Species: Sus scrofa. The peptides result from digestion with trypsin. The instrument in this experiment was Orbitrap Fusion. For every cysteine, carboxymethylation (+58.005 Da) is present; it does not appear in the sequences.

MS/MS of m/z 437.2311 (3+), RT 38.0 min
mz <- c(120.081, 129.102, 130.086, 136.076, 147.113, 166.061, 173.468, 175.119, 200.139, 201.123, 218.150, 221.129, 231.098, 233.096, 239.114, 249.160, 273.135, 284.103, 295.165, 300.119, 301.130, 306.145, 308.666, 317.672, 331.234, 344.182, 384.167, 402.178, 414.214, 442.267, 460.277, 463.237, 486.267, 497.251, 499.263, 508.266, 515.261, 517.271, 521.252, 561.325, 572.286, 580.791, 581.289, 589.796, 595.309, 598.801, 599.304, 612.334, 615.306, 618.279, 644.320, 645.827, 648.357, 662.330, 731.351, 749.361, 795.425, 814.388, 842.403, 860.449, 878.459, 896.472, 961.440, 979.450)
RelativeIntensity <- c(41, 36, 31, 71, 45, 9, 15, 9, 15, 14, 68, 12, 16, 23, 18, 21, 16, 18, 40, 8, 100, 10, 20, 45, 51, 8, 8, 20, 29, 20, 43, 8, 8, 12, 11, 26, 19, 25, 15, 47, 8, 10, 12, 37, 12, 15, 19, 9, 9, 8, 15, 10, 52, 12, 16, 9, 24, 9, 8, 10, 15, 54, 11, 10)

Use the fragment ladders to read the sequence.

The precursor at m/z 437.2311 with charge 3+ has a neutral mass of 1308.671 Da.

With water plus a proton (19.018) as the starting point, the y ladder from the C-terminus reads:
y1 147.113: +128.095 = K
y2 218.150: +71.037 = A
y3 331.234: +113.084 = L/I
y4 460.277: +129.043 = E
y5 561.325: +101.048 = T
y6 648.357: +87.032 = S
y7 795.425: +147.068 = F
y8 896.472: +101.047 = T
Going from the last y ion to the whole peptide (MH+): 413.21 = a gap of unknown composition

The b series is read from the N-terminus and starts from a proton (1.007):
b(n) 414.214: +413.207 = a gap of unknown composition
b(n) 515.261: +101.047 = T
b(n) 662.330: +147.069 = F
b(n) 749.361: +87.031 = S
b(n) 979.450: +230.089 = a gap that could be E + T, or M + V
Remaining mass between the last b ion and MH+ - H2O: 312.22 = tentatively R + R

Result: [413.207 Da]TFSTELAK, incomplete where a mass is shown. L is written for L/I.

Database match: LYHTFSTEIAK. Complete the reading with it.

LYH accounts for the 413.207 gap (calc. 413.206).
Calculated mass 1308.671 Da; observed 1308.671 Da.

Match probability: 99%
Peak assignments: int. YH = 301.13 | imm(Y) = 136.08 | y2 = 218.15 | y8 = 896.47 | y6 = 648.36 | y3 = 331.23 | y5 = 561.33 | y1 = 147.11 | y4 = 460.28 | imm(F) = 120.08 | y10-H2O++ = 589.80 | y1-H2O = 129.10 | y1-NH3 = 130.09 | b3 = 414.21 | y9-H2O++ = 508.27 | y9++ = 517.27 | y7 = 795.43 | a2 = 249.16 | int. YHT = 402.18 | y4-H2O = 442.27 | y10++ isotope = 599.30 | b4 = 515.26 | int. HT = 239.11 | int. TE = 231.10 | b6-H2O = 731.35 | int. YH-CO = 273.14 | b5-H2O = 644.32 | y10++ = 598.80 | y2-H2O = 200.14 | y8-H2O = 878.46 | y2-NH3 = 201.12 | b5 = 662.33 | b4-H2O = 497.25 | b8-H2O = 961.44 | b8 = 979.45 | b6 = 749.36 | int. TEI = 344.18 | int. YHT-H2O = 384.17